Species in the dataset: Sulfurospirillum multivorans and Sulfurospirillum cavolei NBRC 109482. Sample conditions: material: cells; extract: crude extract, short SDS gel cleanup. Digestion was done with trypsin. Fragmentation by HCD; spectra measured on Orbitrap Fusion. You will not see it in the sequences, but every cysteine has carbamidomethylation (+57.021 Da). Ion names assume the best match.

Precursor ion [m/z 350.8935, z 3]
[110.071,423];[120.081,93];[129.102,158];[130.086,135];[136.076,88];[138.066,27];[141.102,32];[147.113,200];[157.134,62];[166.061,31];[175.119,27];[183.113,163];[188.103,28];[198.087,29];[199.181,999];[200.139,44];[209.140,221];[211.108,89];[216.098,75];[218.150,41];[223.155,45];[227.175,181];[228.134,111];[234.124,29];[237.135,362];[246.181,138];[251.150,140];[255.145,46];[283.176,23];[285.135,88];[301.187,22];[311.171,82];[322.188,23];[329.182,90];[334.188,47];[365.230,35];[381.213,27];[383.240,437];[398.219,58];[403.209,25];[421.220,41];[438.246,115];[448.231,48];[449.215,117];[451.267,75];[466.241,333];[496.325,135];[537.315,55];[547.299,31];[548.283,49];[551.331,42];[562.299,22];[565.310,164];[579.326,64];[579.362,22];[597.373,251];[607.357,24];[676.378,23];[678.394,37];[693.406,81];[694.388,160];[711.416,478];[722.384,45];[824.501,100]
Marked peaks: Imm-H 110.071 | y1-H2O 129.102 | y1-NH3 130.086 | y1 147.113 | NT-CO internal 188.103 | NT-H2O internal 198.087 | a2 199.181 | LN-CO internal 200.139 | HV-CO internal 209.140 | NT internal 216.098 | LH-CO internal 223.155 | b2 227.175 | LN internal 228.134 | HV internal 237.135 | y2 246.181 | LH internal 251.150 | LNT-H2O internal 311.171 | LNT internal 329.182 | y3-H2O 365.230 | y3 383.240 | TLHV internal 451.267 | NTLH internal 466.241 | y4 496.325 | y5-H2O 579.362 | y5 597.373 | y6-H2O 693.406 | y6-NH3 694.388 | y6 711.416 | y7 824.501
Candidates, best first:
1. LLLNTLHVK 99%
Formula: C49H87N13O12; Explained intensity: 74%; Backbone bonds with an ion: 7 of 8; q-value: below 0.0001; Source protein: Chorismate synthase (aroC, A0AA86E0H7); Residues: 141-149; Taxon: Sulfurospirillum multivorans; Neutral mass: 1049.659 Da